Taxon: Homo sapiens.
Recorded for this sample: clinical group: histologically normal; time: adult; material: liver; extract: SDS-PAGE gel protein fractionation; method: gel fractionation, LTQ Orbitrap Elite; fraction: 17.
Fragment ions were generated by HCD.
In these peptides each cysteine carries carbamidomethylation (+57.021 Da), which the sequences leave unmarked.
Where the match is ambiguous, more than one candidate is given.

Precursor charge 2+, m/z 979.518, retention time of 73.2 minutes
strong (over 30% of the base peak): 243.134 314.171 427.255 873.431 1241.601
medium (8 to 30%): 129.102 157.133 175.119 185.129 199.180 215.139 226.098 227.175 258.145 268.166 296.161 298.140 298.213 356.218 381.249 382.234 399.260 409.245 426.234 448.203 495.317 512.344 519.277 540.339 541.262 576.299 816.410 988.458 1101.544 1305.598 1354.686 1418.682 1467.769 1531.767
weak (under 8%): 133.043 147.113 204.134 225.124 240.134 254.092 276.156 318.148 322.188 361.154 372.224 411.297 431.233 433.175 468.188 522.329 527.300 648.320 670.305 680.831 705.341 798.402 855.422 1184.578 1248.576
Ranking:
* ELAILLGM[+15.9949]LDPAEKDEKG (secure)
Modifications: oxidation on M8; Monoisotopic mass: 1957.0078 Da; Explained intensity: 78%; Bonds covered: 13 of 17; Protein's organism: Homo sapiens; Measured neutral mass: 1957.021 Da; Residues the ladder does not order: E1-L2, P11-A12, D15-E16, K17-G18
Peak annotations: LA-CO internal = 157.13 | LA internal = 185.13 | IL-CO internal = 199.18 | y2 = 204.13 | a2 = 215.14 | b2-H2O = 225.12 | IL internal = 227.18 | EK-H2O internal = 240.13 | b2 = 243.13 | EK internal = 258.15 | b3-H2O = 296.16 | PAE internal = 298.14 | LAI internal = 298.21 | b3 = 314.17 | LGM[+15.9949] internal = 318.15 | a4 = 399.26 | b4-H2O = 409.25 | LAIL internal = 411.30 | PAEK internal = 426.23 | b4 = 427.26 | LLGM[+15.9949] internal = 431.23 | GM[+15.9949]LD internal = 433.18 | y4 = 448.20 | a5 = 512.34 | b5-H2O = 522.33 | b5 = 540.34 | PAEKD internal = 541.26 | y5 = 576.30 | PAEKDE internal = 670.31 | y6 = 705.34 | y8-H2O = 855.42 | y8 = 873.43 | y9 = 988.46 | y10 = 1101.54 | y11-CH4SO = 1184.58 | y12-CH4SO = 1241.60 | y11 = 1248.58 | y12 = 1305.60 | y13-CH4SO = 1354.69 | y13 = 1418.68 | y14-CH4SO = 1467.77 | y14 = 1531.77